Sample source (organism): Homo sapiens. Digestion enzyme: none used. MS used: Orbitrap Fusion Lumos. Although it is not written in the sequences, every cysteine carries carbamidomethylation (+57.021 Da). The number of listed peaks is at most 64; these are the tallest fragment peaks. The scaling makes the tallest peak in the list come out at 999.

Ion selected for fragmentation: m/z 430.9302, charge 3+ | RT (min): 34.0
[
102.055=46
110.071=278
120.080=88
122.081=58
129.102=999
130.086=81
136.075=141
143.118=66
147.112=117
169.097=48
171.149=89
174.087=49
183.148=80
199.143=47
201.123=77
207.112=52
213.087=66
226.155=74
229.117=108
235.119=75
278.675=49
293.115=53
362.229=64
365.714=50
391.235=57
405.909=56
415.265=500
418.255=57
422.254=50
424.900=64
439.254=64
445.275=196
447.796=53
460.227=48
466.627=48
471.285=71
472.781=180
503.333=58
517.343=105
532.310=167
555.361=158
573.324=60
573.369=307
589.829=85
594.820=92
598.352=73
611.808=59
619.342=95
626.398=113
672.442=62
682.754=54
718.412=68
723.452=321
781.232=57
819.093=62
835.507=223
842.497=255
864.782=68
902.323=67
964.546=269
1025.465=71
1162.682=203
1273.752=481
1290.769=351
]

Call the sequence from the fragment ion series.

The precursor, m/z 430.9302 with charge state 3+, has neutral mass 1289.769 Da.

From the C-terminus, the y series, with water plus one proton (19.018) as its origin:
y1 147.112: +128.094 = K
y 445.275: +298.163 = unidentified residues
y 573.369: +128.094 = K
y 672.442: +99.073 = V
y 835.507: +163.065 = Y
y 964.546: +129.039 = E
y 1162.682: +198.136 = perhaps V + V
Step from the last y ion to MH+: 128.09 = K

The b series goes from the N-terminus, and its starting value is a proton (1.007):
b 619.342: +618.335 = unidentified residues
b 718.412: +99.070 = V

Result: K[gap 198.136]EYVK[gap 298.163]K, incomplete where a mass is shown.

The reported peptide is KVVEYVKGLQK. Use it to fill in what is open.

198.136: VV, 198.137 by calculation
298.163: GLQ, 298.164 by calculation
Total: 1289.771 Da calculated, 1289.769 Da from the precursor.

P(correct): 0.99
Matched peaks: immonium E = 102.055, y1-H2O = 129.102, y1-NH3 = 130.086, immonium Y = 136.075, y1 = 147.112, y5-NH3²⁺ = 278.675, YVK internal = 391.235, y7²⁺ = 418.255, b4-NH3 = 439.254, y4 = 445.275, y9²⁺ = 532.310, y5 = 573.369, b5 = 619.342, y6 = 672.442, b6 = 718.412, y7 = 835.507, y8 = 964.546, y10 = 1162.682, prec = 1290.769